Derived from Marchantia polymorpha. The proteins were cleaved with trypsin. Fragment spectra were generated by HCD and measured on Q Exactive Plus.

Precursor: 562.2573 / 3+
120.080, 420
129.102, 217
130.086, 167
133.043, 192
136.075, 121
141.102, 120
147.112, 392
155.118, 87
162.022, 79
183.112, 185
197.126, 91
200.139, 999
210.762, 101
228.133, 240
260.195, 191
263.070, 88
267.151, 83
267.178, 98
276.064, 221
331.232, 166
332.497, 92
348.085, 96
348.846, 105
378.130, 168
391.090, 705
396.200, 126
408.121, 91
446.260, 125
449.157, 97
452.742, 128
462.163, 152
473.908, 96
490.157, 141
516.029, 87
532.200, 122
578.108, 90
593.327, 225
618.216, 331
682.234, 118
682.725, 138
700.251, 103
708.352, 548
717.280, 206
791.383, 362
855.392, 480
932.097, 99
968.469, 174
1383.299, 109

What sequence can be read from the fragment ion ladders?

Precursor record: m/z 562.2573 | charge 3+ | neutral mass 1683.750 Da.

y series, read from the C-terminus, starting from water plus a proton (19.018):
y1 147.112: +128.094 = K
y2 260.195: +113.083 = L/I
y3 331.232: +71.037 = A
y4 446.260: +115.028 = D
y5 593.327: +147.067 = F
y6 708.352: +115.025 = D
y7 855.392: +147.040 = M(+15.99)
y8 968.469: +113.077 = L/I
MH+ minus the last y ion: 716.29 = a gap that this step does not resolve

Here is the b series, read from the N-terminus and starting from a proton (1.007):
b2 228.133: +227.126 = a gap that could be A + R, or L/I + N, or Q + V
b ion 618.216: +390.083 = a gap that this step does not resolve
b ion 717.280: +99.064 = V

Sequence with mass gaps: {227.126}{390.083}VLM[Oxidation]DFDALK. Any L could be I.

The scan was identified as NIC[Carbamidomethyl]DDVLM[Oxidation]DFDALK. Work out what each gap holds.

227.126 Da is NI, whose residues add up to 227.127.
390.083 Da is C[Carbamidomethyl]DD, whose residues add up to 390.085.
The peptide's calculated mass is 1683.748 Da.

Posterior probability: 99%
Labelled peaks: 200.139 a2, 391.090 internal-C[Carbamidomethyl]DD, 708.352 y6, 855.392 y7, 120.080 imm. F, 147.112 y1, 618.216 b5, 228.133 b2, 593.327 y5, 276.064 internal-C[Carbamidomethyl]D, 129.102 y1-H2O, 717.280 b6, 133.043 imm. C(cam), 260.195 y2, 968.469 y8, 378.130 internal-DFD, 130.086 y1-NH3, 331.232 y3, 490.157 internal-C[Carbamidomethyl]DDV, 446.260 y4, 700.251 b6-NH3, 263.070 internal-M[Oxidation]D